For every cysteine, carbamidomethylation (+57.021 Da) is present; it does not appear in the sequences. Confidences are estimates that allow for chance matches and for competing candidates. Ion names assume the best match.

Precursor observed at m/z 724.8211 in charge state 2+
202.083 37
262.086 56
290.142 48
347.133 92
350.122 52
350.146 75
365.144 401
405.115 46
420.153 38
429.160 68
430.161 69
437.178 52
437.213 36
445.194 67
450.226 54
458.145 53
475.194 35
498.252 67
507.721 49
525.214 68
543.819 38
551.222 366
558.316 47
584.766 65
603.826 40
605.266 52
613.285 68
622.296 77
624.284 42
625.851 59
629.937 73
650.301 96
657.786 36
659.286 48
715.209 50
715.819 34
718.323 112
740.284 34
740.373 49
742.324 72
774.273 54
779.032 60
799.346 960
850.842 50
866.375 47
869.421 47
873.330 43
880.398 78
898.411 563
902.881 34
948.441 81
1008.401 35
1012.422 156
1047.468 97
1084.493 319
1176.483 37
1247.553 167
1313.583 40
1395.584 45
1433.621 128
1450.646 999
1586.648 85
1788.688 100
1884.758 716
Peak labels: 498.25 y4, 613.29 y5, 742.32 y6, 799.35 y7, 898.41 y8, 1084.49 y9, 1247.55 y10, 624.28 y10(2+), 202.08 b2, 365.14 b3, 551.22 b4, 650.30 b5, 880.40 y8-18, 659.29 y11-17(2+), 347.13 b3-18, 622.30 a5, 715.82 p-18(2+), 350.15 int(YW), 437.18 int(SYW)
Best match: NSYWVGEDSTYK (confidence 0.99)
Modifications: none
Monoisotopic mass: 1447.6256 Da
Matched intensity: 46%
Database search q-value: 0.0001
From protein: Large ribosomal subunit protein eL15 (Rpl15, Q9CZM2)
Protein's organism: Mus musculus
Neutral mass: 1447.628 Da
Residues whose order the peaks leave open: N1-S2, S9-K12

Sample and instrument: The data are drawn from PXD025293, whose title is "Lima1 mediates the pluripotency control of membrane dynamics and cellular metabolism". The sample was prepared from Mus musculus. Sample details: treatment: proximity-dependent biotinylation of Lima1 interactors; extract: anti-biotin antibody enrichment of biotinylated peptides. The peptides result from digestion with trypsin. Instrument used: timsTOF Pro. Note that fragments of known charge are reported as if singly charged.